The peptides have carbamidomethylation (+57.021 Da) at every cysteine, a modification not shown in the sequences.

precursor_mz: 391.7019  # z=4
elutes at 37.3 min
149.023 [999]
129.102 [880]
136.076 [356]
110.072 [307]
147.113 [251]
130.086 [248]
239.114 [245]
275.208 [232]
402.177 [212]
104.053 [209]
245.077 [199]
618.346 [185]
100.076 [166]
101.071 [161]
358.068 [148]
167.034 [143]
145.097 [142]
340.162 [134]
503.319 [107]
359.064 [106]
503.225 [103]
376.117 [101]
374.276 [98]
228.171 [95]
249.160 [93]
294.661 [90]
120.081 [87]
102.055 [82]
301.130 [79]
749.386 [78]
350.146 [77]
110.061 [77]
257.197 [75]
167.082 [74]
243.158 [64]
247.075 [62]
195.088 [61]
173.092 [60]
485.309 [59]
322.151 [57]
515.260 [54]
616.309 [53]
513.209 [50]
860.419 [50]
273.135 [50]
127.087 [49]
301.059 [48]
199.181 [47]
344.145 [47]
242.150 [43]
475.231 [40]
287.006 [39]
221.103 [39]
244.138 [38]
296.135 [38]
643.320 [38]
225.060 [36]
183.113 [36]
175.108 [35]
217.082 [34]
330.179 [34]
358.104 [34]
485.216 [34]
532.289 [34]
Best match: ATTHYLQMDEVKK (99%)
Mods: none
Elemental formula: C68H110N18O22S
Error: +1.4 ppm
Matched intensity: 55%
Cleavages seen: 7 of 12
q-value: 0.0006
Organism: Mus musculus
Ion assignments:
immonium Q 101.071
immonium E 102.055
immonium M 104.053
immonium H 110.072
y1-H2O 129.102
y1-NH3 130.086
immonium Y 136.076
a2 145.097
y1 147.113
b2 173.092
y4-H2O(2+) 243.158
y2-H2O 257.197
y2 275.208
int(TTH-H2O) 322.151
int(TTH) 340.162
int(DEV) 344.145
int(MDE-H2O) 358.104
y3 374.276
int(MDE) 376.117
int(THY) 402.177
y4-H2O 485.309
int(TTHY) 503.225
y4 503.319
int(THYL) 515.260
y5 618.346
y6 749.386
y7-NH3 860.419

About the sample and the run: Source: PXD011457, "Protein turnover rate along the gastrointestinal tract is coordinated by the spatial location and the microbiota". Sample species: Mus musculus. Conditions of this sample: fraction: SAX fraction pH 11. Proteins were digested with trypsin. The peptide ions were fragmented by HCD.